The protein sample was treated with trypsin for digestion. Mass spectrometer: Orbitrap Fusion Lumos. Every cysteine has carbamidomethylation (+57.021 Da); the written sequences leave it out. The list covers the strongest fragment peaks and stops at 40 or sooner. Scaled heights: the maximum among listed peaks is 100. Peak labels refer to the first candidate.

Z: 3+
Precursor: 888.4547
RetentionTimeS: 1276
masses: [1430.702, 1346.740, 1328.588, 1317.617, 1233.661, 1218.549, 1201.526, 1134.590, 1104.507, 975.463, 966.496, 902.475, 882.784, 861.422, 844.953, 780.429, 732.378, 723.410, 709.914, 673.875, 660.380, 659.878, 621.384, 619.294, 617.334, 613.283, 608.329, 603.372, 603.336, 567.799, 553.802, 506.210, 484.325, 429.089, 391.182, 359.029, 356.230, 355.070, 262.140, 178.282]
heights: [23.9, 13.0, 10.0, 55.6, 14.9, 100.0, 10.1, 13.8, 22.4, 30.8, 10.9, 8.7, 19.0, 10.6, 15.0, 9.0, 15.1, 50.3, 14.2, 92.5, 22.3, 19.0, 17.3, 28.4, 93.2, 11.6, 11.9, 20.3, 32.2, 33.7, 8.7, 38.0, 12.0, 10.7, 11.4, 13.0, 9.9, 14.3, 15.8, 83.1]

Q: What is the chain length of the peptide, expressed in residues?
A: A total of 23 residues.

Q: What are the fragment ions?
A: y2 at 262.140, y3 at 391.182, y4 at 506.210, y5 at 619.294, y6 at 732.378, y7 at 861.422, y8 at 975.463, y9 at 1104.507, y10 at 1218.549, y11 at 1317.617, y12 at 1430.702, b3 at 356.230, b4 at 484.325, b5 at 621.384, b10 at 1134.590, b10^2 at 567.799, b11 at 1233.661, b11^2 at 617.334, b12 at 1346.740, b12^2 at 673.875, b13^2 at 723.410, b14^2 at 780.429, b15^2 at 844.953, b17^2 at 966.496, y10-NH3 at 1201.526, b5-H2O at 603.372, b11-H2O^2 at 608.329, parent-NH3^3 at 882.784, int(PETGEV) at 613.283

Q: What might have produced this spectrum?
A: {"KQVKHPETGEVLVNENELIDEDK": 0.99}

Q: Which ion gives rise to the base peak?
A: The peak at m/z 1218.549 comes from y10, that is, the last 10 residues (NENELIDEDK), charge 1+.

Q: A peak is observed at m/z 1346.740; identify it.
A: m/z 1346.740 is identified as b12, representing the first 12 residues (KQVKHPETGEVL), charge 1+.

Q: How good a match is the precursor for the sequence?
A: Calculation gives m/z 888.4556, hence an error of -1.0 ppm.

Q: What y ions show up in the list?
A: y2, y3, y4, y5, y6, y7, y8, y9, y10, y11 and y12.